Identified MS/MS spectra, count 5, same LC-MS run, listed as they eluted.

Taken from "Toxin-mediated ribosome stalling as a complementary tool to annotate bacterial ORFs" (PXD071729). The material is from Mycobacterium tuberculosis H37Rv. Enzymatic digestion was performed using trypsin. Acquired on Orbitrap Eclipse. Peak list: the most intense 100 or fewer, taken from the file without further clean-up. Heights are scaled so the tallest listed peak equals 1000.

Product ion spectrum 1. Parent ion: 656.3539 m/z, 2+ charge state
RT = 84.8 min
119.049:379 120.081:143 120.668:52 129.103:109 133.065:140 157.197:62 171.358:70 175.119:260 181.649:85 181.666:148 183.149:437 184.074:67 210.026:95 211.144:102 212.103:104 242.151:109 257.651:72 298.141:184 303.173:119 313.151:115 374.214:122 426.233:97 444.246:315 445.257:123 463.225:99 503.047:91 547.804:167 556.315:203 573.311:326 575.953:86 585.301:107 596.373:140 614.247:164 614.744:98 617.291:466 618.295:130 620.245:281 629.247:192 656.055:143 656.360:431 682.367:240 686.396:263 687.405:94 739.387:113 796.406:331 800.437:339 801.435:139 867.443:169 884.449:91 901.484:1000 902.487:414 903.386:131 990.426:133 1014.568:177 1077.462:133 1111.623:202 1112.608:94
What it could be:
#1 [Acetyl]-SAPITNLQAAQR 0.99
Molecular formula: C55H94N18O19
Peak assignments:
- 901.484: y(8)
- 183.149: internal PI-CO
- 902.487: y(8) isotope
- 800.437: y(7)
- 573.311: y(5)
- 686.396: y(6)
- 175.119: y(1)
- 556.315: y(10)(2+)
- 1111.623: y(10)
- 298.141: b(3)
- 1014.568: y(9)
- 547.804: y(10)-NH3(2+)
- 801.435: y(7) isotope
- 445.257: y(4)
- 374.214: y(3)
- 303.173: y(2)
- 242.151: internal LQ
- 211.144: internal PI
- 426.233: internal PITN
- 687.405: y(6) isotope
- 884.449: y(8)-NH3

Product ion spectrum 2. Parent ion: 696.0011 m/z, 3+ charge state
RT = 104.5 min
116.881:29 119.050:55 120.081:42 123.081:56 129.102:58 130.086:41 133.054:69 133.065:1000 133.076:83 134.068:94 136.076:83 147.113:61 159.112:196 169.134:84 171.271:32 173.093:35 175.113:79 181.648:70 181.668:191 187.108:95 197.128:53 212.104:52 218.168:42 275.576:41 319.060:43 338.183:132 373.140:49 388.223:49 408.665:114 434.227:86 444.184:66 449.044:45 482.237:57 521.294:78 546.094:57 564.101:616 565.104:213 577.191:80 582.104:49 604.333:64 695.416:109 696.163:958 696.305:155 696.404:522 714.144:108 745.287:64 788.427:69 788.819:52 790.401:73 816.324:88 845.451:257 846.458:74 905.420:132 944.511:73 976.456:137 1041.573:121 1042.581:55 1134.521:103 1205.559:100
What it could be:
#1 C[Carbamidomethyl]ETGEPAAAASPVGGGANVATAK 0.90
Molecular formula: C85H140N26O33S
Peak assignments:
- 845.451: y(10)
- 1041.573: y(12)
- 187.108: y(4)-NH3(2+)
- 816.324: b(8)
- 577.191: b(5)
- 521.294: y(12)(2+)
- 846.458: y(10) isotope
- 944.511: y(11)
- 788.427: y(9)
- 745.287: b(7)
- 147.113: y(1)
- 129.102: y(1)-H2O
- 1042.581: y(12) isotope
- 130.086: y(1)-NH3
Probable second peptide in the scan: SVAGTADDAAVEGTK (2+, m/z 696.34): y(4) 434.227, y(6) 604.333, y(8) 790.401, y(9) 905.420, y(10) 976.456

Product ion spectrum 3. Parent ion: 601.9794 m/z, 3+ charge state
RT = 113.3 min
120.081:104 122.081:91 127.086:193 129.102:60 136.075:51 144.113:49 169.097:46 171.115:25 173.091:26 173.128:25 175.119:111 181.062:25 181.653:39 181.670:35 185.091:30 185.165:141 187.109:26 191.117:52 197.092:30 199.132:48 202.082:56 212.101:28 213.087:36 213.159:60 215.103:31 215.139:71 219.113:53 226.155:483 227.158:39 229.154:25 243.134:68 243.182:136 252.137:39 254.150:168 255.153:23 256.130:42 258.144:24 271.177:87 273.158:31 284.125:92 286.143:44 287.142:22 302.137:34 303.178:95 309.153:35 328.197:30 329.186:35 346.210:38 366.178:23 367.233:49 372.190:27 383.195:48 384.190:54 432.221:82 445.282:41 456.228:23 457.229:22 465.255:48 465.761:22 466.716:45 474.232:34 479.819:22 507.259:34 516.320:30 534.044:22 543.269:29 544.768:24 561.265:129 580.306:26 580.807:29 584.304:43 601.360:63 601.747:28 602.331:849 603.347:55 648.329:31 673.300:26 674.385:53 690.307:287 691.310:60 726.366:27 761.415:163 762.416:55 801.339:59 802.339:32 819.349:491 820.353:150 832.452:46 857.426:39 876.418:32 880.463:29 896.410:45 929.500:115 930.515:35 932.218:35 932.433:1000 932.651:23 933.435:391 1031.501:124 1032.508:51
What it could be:
#1 FATTAPATNPASASAVQAK 0.90
Molecular formula: C78H126N22O27
Peak assignments:
- 761.415: y(8)
- 929.500: y(10)
- 120.081: imm. F
- 129.102: y(1)-H2O
- 762.416: y(8) isotope
- 674.385: y(7)
- 219.113: b(2)
- 191.117: a(2)
- 465.255: y(10)(2+)
- 832.452: y(9)
- 445.282: y(4)
- 857.426: b(9)-H2O
- 346.210: y(3)
- 329.186: y(3)-NH3
- 474.232: b(5)-H2O
- 648.329: y(14)-NH3(2+)
- 328.197: y(3)-H2O
- 516.320: y(5)
- 465.761: y(10)(2+) isotope

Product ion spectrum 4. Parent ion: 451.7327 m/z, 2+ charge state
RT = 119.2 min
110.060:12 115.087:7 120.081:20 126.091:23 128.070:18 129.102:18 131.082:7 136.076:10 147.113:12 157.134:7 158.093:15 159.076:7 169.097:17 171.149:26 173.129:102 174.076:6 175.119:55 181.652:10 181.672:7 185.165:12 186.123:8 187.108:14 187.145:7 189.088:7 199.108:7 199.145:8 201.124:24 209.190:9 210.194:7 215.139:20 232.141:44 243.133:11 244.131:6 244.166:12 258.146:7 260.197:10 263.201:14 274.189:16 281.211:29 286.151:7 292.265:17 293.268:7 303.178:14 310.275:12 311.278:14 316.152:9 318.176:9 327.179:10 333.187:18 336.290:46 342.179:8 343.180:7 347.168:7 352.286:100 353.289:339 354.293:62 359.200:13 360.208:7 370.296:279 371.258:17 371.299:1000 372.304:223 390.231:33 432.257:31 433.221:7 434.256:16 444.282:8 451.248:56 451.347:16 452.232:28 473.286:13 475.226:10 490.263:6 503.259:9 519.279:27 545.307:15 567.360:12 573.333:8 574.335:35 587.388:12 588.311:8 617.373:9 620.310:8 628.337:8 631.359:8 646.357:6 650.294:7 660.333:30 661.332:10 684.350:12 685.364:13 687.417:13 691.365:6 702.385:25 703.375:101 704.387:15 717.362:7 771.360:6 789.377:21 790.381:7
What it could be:
#1 IEDVVDGR 0.90
Molecular formula: C37H63N11O15
Peak assignments:
- 175.119: y(1)
- 232.141: y(2)
- 660.333: y(6)
- 789.377: y(7)
- 215.139: a(2)
- 545.307: y(5)
- 158.093: y(1)-NH3
- 243.133: b(2)
- 661.332: y(6) isotope
- 790.381: y(7) isotope
- 347.168: y(3)
- 771.360: y(7)-H2O

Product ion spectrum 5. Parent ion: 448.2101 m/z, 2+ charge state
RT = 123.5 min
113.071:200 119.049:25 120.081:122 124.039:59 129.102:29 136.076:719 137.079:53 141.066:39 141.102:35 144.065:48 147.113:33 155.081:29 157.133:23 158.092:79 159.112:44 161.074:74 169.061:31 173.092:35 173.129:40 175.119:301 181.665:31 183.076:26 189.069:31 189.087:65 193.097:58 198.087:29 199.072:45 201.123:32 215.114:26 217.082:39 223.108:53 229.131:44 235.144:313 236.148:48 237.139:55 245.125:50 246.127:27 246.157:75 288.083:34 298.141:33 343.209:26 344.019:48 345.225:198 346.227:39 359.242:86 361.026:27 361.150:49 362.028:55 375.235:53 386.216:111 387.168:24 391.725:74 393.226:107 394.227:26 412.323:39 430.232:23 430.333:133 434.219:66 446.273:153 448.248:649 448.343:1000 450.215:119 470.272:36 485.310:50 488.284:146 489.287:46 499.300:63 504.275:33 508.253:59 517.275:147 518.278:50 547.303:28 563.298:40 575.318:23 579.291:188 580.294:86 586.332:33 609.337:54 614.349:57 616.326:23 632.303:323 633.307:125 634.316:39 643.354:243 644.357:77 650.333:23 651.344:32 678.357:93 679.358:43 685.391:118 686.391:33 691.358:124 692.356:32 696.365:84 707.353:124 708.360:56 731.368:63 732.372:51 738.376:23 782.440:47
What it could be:
#1 GMGSLGAM[Oxidation]R 0.90
Molecular formula: C34H62N12O12S2
Peak assignments:
- 175.119: y(1)
- 643.354: y(7)-CH4SO
- 707.353: y(7)
- 450.215: y(4)
- 386.216: y(4)-CH4SO
- 158.092: y(1)-NH3
- 644.357: y(7)-CH4SO isotope
- 161.074: a(2)
- 499.300: y(5)-CH4SO
- 708.360: y(7) isotope
- 563.298: y(5)
- 586.332: y(6)-CH4SO
- 189.069: b(2)
- 650.333: y(6)
Probable second peptide in the scan: EASYASLR (2+, m/z 448.73): y(3) 375.235, y(4) 446.273, y(5) 609.337, y(6) 696.365